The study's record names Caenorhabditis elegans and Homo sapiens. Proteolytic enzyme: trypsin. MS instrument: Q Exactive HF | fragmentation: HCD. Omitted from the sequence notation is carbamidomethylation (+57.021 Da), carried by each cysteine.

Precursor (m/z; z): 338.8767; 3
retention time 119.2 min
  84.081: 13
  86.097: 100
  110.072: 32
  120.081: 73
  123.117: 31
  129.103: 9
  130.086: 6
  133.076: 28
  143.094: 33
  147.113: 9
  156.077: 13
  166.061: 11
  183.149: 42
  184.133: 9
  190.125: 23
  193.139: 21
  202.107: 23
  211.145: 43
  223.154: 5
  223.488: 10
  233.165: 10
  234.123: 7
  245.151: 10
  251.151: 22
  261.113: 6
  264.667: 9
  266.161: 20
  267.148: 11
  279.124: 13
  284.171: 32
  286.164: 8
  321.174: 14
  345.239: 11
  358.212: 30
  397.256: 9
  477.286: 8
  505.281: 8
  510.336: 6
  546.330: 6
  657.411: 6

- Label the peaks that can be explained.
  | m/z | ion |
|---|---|
| 147.113 | y1 |
| 284.171 | y2 |
| 397.256 | y3 |
| 510.336 | y4 |
| 657.411 | y5 |
| 211.145 | b2 |
| 358.212 | b3 |
| 505.281 | b4 |
| 129.103 | y1-H2O |
| 130.086 | y1-NH3 |
| 266.161 | y2-H2O |
| 267.148 | y2-NH3 |
| 183.149 | a2 |
| 477.286 | a4 |
| 223.154 | int(IH-CO) |
| 251.151 | int(IH) |
| 84.081 | K-NH3 immonium |
| 86.097 | L/I immonium |
| 110.072 | H immonium |
| 120.081 | F immonium |

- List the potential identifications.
  PIFFLIHK
Assignment confidence: confident

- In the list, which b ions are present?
  b2, b3 and b4.

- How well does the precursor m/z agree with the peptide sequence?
  Error +2.0 ppm vs. calculated m/z 338.8760.